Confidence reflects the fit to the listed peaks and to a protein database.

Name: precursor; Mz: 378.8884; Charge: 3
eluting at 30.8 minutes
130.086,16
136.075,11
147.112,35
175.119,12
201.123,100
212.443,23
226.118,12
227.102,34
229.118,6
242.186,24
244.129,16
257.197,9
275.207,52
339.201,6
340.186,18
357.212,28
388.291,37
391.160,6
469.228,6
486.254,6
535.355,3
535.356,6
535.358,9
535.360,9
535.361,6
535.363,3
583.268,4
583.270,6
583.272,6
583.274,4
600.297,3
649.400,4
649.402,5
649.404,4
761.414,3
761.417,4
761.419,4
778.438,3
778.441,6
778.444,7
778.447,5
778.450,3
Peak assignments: 130.09 y1-17 | 147.11 y1 | 201.12 internal DL-28 | 226.12 b2-18 | 227.10 b2-17 | 229.12 internal DL | 242.19 internal LK | 244.13 b2 | 257.20 y2-18 | 275.21 y2 | 339.20 b3-18 | 340.19 b3-17 | 357.21 b3 | 388.29 y3 | 391.16 internal Q(+0.98)NF | 469.23 b4-17 | 486.25 b4 | 535.36 y4 | 583.27 b5-17 | 600.30 b5 | 649.40 y5 | 761.42 y6-17 | 778.45 y6
First choice: KDLQ(+0.98)NFLKK (99%)
Chemical formula: C52H87N13O15 | Calculated monoisotopic mass: 1133.6445 Da | Error: -1.0 ppm | Share of listed intensity explained: 78% | Bond coverage: 7 of 8 | From protein: Protein S100-A9 (S100A9, P06702) | Observed mass: 1133.643 Da

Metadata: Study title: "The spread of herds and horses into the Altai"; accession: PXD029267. In terms of species, the sample is from Homo sapiens. Ancient human dental calculus from Bronze and Iron Age burials was analysed by shotgun proteomics to detect dietary (dairy) proteins and their animal sources over time. Samples span the Early Bronze Age to the Late Iron Age, and some individuals were extracted twice with different protocols. The sample: material: dental calculus (ancient). Protease: trypsin. The data come from Q Exactive HF.